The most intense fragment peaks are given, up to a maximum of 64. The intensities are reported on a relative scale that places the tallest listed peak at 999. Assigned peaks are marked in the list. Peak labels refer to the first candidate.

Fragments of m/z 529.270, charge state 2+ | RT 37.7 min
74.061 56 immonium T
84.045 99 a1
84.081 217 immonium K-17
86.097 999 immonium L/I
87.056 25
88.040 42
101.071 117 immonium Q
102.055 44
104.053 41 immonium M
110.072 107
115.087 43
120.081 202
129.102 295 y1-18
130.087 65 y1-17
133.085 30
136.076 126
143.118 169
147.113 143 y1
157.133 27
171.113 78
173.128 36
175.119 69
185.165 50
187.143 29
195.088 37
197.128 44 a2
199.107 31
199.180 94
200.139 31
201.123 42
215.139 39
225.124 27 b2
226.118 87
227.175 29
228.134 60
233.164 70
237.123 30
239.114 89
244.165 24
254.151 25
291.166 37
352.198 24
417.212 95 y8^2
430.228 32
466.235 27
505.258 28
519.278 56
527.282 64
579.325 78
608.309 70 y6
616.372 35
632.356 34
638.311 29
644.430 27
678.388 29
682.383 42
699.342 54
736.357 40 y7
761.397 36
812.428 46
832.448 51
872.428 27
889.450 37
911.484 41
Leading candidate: [Gln->pyro-Glu]-QIPQATASMK (confidence 0.90)
Modified residues: cyclisation to pyroglutamate on the N-terminus; Molecular formula: C45H76N12O15S; Calculated mass: 1056.5274 Da; Intensity explained: 47%; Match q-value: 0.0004; Protein match: D-3-phosphoglycerate dehydrogenase (PHGDH, O43175)

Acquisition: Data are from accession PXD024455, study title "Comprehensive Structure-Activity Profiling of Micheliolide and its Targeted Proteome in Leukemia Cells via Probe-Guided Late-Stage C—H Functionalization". This sample is of Homo sapiens origin. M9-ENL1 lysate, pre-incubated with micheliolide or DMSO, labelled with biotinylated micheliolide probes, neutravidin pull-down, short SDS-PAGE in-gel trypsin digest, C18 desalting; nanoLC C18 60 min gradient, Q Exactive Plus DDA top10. Experimental condition: strain: M9-ENL1; material: cell lysate; extract: neutravidin pull-down with biotinylated micheliolide probe. The proteins were cleaved with trypsin. Peptides were fragmented with HCD and the spectra were recorded on Q Exactive Plus.